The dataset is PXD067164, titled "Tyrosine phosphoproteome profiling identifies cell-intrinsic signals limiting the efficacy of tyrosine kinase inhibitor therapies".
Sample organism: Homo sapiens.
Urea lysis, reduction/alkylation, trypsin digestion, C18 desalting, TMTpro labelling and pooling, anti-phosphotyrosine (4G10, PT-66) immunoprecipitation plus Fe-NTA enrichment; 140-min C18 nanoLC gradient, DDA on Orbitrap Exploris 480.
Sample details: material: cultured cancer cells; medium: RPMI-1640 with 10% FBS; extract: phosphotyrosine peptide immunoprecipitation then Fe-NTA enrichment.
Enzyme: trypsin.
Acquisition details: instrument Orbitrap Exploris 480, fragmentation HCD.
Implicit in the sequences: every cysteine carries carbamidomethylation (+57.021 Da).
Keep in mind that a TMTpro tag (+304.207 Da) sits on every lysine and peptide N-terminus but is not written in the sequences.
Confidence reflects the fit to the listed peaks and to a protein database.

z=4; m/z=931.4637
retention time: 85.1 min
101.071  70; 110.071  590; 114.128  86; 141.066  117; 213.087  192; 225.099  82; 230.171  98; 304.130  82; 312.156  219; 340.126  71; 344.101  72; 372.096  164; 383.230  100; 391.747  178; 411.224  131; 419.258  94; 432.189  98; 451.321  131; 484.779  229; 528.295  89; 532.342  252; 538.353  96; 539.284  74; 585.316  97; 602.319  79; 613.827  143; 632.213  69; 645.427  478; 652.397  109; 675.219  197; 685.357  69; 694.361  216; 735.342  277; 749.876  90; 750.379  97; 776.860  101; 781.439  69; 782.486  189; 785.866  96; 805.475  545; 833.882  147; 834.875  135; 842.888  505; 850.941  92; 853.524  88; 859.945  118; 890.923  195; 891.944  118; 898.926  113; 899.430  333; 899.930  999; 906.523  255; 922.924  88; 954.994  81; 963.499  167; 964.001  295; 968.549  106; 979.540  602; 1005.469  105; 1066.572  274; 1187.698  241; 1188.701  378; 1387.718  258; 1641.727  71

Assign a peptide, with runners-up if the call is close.
- NLLHADSNGY[Phospho]TNLPDVVQPSHSPTENSK	0.99

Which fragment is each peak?
101.071 [Imm-Q] | 110.071 [Imm-H] | 213.087 [PD internal] | 225.099 [SH internal] | 312.156 [PDV internal] | 383.230 [b4-NH3++] | 391.747 [b4++] | 411.224 [PDVV internal] | 419.258 [b1] | 451.321 [y1] | 484.779 [b6++] | 528.295 [b7++] | 532.342 [b2] | 538.353 [y2] | 539.284 [PDVVQ internal] | 585.316 [b8++] | 602.319 [y8++] | 613.827 [b9++] | 645.427 [b3] | 652.397 [y3] | 685.357 [y10-H2O++] | 694.361 [y10++] | 735.342 [b10++] | 749.876 [y11-NH3++] | 750.379 [y11-NH3++ isotope] | 776.860 [b11-H2O++] | 781.439 [y4] | 782.486 [b4] | 785.866 [b11++] | 833.882 [b12-H2O++] | 842.888 [b12++] | 853.524 [b5] | 890.923 [b13-NH3++] | 899.430 [b13++] | 954.994 [y15-NH3++] | 963.499 [y15++] | 964.001 [y15++ isotope] | 968.549 [b6] | 979.540 [y6] | 1005.469 [b15++] | 1066.572 [y7] | 1387.718 [y10]

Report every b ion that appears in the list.
b1, b2, b3, b4, b5, b6, b7, b8, b9, b10, b11, b12, b13 and b15.

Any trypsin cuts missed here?
Missed sites: 0.

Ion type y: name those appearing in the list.
y1, y2, y3, y4, y6, y7, y8, y10 and y15.